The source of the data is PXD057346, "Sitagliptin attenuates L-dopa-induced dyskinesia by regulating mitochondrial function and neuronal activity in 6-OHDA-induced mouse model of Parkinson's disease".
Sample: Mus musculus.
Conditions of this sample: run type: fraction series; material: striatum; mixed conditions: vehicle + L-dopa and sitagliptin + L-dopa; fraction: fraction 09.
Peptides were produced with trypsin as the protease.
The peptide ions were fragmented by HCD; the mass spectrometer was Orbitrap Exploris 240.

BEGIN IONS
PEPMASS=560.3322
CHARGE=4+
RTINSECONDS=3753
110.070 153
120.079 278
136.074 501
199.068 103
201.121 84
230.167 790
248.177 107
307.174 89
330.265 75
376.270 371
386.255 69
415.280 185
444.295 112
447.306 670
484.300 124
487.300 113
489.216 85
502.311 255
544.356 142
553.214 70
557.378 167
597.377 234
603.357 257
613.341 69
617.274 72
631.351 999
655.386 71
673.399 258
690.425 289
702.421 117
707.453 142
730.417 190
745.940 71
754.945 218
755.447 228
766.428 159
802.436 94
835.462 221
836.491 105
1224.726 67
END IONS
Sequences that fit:
1. K(+229.16)GSEVESVK(+229.16)EFLAK(+229.16) (98%)
Theoretical neutral mass: 2237.3240 Da; Error: -10.8 ppm; Protein match: cAMP-dependent protein kinase catalytic subunit beta (Prkacb, P68181); Protein's organism: Mus musculus; Neutral mass: 2237.300 Da; Residues the ladder does not order: K1-G2, S7-V8, F11-L12
Matched peaks: 120.08 F immonium, 230.17 whole tag, 307.17 b4-H2O++, 330.27 a1, 376.27 y1, 415.28 b2, 447.31 y2, 484.30 b3-H2O, 487.30 internal-K(+229.16)E, 502.31 b3, 544.36 internal-SVK(+229.16), 597.38 y6++, 603.36 a4, 613.34 b4-H2O, 631.35 b4, 673.40 internal-ESVK(+229.16), 690.43 y8++, 702.42 a5, 707.45 y4, 730.42 b5, 745.94 y9-H2O++, 754.95 y9++, 755.45 y9++ isotope, 766.43 b10++, 836.49 y5